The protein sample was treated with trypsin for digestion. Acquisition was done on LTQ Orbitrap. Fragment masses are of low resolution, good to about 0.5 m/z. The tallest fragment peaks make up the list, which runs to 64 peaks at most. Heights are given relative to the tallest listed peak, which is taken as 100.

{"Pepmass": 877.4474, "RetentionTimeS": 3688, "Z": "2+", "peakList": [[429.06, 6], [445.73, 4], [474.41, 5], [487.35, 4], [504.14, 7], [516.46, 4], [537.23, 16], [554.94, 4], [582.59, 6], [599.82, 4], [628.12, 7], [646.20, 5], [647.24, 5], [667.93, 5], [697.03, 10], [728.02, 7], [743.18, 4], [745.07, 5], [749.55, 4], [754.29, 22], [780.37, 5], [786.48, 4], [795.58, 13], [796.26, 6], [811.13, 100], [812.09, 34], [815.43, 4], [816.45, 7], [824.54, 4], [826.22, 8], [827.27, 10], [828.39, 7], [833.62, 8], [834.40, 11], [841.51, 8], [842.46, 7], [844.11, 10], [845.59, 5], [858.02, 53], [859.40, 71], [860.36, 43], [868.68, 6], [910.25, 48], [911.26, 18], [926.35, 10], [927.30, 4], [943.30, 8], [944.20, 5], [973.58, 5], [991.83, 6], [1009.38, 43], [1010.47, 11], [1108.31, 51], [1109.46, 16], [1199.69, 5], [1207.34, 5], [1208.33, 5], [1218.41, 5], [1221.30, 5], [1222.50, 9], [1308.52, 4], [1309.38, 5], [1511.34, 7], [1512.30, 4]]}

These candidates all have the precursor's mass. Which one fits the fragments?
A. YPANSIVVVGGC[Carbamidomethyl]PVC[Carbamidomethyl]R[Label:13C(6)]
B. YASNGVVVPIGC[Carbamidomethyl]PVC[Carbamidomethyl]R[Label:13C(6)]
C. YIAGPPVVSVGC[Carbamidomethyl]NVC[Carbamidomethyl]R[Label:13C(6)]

Choice A, YPANSIVVVGGC[Carbamidomethyl]PVC[Carbamidomethyl]R[Label:13C(6)]. Ion matches (b and y): 16 for A, 4 for B and 1 for C.

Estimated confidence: 0.99
Fragment matches:
y4	537.23
y5	697.03
y6	754.29
y7	811.13
y8	910.25
y9	1009.38
y10	1108.31
y11	1221.30
y12	1308.52
y15++	795.58
b6	646.20
b7	745.07
b8	844.11
b9	943.30
b4-NH3	429.06
b6-H2O	628.12
b7-NH3	728.02
b8-H2O	826.22
b8-NH3	827.27
b9-NH3	926.35
y7 isotope	812.09
y8 isotope	911.26
b9-NH3 isotope	927.30
b9 isotope	944.20
y9 isotope	1010.47
y10 isotope	1109.46